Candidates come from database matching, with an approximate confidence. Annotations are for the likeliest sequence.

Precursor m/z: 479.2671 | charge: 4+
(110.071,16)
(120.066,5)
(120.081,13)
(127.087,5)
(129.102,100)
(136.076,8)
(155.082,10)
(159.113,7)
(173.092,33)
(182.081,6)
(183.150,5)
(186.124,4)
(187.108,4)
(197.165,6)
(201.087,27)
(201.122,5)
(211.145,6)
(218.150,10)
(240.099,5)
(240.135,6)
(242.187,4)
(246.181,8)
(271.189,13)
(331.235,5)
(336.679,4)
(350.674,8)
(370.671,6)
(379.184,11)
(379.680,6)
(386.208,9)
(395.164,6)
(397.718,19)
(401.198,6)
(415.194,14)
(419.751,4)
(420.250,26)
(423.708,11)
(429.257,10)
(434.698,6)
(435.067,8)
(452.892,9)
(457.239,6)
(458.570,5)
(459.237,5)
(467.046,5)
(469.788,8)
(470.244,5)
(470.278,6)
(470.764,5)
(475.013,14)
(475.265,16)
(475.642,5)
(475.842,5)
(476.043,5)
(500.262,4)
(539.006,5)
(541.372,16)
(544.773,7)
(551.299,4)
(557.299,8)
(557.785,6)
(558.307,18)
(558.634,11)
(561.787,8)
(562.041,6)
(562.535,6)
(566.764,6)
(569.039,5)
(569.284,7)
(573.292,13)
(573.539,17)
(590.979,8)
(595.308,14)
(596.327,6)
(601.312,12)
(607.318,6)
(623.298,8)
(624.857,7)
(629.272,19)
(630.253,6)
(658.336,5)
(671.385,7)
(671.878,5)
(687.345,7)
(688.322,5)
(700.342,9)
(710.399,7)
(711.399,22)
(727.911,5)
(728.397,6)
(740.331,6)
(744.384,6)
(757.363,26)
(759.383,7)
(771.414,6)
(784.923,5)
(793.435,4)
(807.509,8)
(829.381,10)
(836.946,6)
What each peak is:
218.150	y2+
331.235	y3+
541.372	y5+
271.189	y5++
671.385	y12++
836.946	y15++
558.307	y15+++
242.187	b2+
573.292	b5+
688.322	b6+
623.298	b11++
687.345	b12++
458.570	b12+++
201.122	y2-NH3+
419.751	y8-NH3++
475.013	p-NH3++++
475.265	p-NH3++++ isotope
Candidate: KLDSEDKDKEGKPLLKA
ID confidence: 0.90
Modifications: none
Elemental formula: C83H144N22O29
Calculated mass: 1913.0470 Da
Precursor error: -4.0 ppm
Share of listed intensity explained: 16%
Cleavages seen: 7 of 16
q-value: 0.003
From protein: Elongation factor 2 (EEF2, P13639)
Organism: Homo sapiens
Neutral mass: 1913.039 Da
Residues whose order the peaks leave open: K1-L2, D3-E5, K7-G11, P13-L14, K16-A17

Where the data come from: The study covers Escherichia coli and Homo sapiens. Recorded for this sample: strain: A549; material: cells. Take into account that no protease digestion was applied to these peptides. For these measurements the instrument was Orbitrap Exploris 480 and fragmentation was done by HCD.